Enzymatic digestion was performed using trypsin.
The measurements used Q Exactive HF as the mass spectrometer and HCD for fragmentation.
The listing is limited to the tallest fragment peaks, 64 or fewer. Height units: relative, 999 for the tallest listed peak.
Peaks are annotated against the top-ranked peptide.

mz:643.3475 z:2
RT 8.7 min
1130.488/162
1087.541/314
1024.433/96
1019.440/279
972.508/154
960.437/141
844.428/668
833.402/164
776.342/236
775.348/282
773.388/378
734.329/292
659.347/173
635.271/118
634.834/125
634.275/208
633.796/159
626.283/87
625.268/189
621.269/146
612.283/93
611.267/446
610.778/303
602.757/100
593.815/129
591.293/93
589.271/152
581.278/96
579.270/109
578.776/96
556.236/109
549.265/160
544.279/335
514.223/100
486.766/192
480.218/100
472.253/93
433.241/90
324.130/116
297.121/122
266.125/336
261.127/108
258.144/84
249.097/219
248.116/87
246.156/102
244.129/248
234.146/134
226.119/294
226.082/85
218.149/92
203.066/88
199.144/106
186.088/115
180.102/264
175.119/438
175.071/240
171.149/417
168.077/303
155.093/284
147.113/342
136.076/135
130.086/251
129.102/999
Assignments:
y1: 175.119
y2: 246.156
y6: 659.347
y7: 773.388
y8: 844.428
y9++: 486.766
y10: 1087.541
y10++: 544.279
y11++: 593.815
b2: 199.144
a2: 171.149
precursor-NH3++: 634.834
Top candidate: VVDKANGNELAR
Match confidence: 99%
Molecular formula: C53H92N18O19
Calculated monoisotopic mass: 1284.6786 Da
Cleavages seen: 8 of 11
Observed mass: 1284.680 Da
Stretches of unproven order: G7-L10